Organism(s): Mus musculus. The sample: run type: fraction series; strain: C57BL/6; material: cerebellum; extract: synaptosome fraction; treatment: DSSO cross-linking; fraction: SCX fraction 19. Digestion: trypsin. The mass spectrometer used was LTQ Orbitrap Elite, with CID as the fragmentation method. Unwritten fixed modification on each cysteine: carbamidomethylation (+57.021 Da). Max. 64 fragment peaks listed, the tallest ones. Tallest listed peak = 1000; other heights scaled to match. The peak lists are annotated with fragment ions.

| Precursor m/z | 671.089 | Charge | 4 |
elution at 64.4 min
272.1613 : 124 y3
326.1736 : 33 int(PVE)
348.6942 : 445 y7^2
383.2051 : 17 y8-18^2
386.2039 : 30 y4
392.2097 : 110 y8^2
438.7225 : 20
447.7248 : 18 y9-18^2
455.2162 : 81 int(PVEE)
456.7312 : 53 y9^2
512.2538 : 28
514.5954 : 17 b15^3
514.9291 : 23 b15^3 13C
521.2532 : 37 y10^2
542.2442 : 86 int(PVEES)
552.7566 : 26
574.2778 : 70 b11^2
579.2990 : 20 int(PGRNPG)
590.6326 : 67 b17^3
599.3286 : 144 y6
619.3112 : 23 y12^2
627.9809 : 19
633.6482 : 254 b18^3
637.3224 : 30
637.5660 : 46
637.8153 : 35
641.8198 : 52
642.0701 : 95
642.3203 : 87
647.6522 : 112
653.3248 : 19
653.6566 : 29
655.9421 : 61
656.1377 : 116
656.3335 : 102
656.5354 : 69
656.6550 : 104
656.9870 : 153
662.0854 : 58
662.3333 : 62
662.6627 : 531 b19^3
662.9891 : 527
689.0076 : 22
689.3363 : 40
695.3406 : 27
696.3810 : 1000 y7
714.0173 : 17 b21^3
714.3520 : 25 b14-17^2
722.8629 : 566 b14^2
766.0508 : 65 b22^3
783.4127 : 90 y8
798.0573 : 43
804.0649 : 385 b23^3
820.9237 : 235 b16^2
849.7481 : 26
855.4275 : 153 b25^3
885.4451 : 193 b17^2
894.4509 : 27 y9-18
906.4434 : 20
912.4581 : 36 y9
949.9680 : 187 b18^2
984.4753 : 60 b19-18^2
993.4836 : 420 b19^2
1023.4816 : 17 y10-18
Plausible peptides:
1. SRETAGSTNSRPSIPVEESPGRNPGV, 90%
Molecular formula: C109H181N37O42 | Theoretical neutral mass: 2680.3165 Da | Share of listed intensity explained: 74% | Cleavages seen: 12 of 25 | Taxon: Mus musculus | Observed mass: 2680.327 Da